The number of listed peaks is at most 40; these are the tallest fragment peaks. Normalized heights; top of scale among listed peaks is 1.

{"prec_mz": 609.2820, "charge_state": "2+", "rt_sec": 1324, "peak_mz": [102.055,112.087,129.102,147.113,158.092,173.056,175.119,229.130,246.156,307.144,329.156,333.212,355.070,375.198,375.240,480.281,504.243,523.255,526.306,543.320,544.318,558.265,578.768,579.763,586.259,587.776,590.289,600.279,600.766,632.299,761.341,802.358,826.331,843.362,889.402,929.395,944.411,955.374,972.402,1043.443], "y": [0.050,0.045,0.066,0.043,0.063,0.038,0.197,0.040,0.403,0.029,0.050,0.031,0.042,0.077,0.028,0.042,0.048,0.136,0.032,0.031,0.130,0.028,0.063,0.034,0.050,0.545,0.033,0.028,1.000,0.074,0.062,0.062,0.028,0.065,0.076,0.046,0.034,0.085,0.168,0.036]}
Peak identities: y_1 +R (175.12) | y_2 +A (246.16) | y_3 +E (375.20) | y_4 +E (504.24) | y_5 +Q (632.30) | y_6 +E (761.34) | y_7 +Q (889.40) | y_8 2+ +R (523.26) | b_1 +[Carbamyl]-E (173.06) | b_2 +R (329.16) | b_4 +QE (586.26) | b_6 +QE (843.36) | b_7 +E (972.40) | b_8 +A (1043.44) | y_1-NH3 (158.09) | y_2-NH3 (229.13) | b_6-NH3 (826.33) | b_7-NH3 (955.37) | a_4 (558.27) | a_7 (944.41) | p-H2O 2+ (600.28) | p-NH3 2+ (600.77) | immonium E (102.06) | immonium R-NH3 (112.09)
Sequences that fit:
1. [Carbamyl]-ERQEQEEAR (confidence 99%)
Modifications: carbamylation on the N-terminus; Elemental formula: C46H76N18O21; Monoisotopic mass: 1216.5432 Da; Explained intensity: 70%; Bond coverage: 8 of 8; Protein match: Src substrate cortactin (CTTN, Q14247); Protein positions: 380-388; Protein's organism: Homo sapiens; Residues whose order the peaks leave open: none

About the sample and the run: organism=Homo sapiens. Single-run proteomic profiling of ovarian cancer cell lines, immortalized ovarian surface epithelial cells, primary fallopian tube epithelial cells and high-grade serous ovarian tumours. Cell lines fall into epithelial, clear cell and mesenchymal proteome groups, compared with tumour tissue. The sample was digested using trypsin. The experiment used HCD for fragmentation.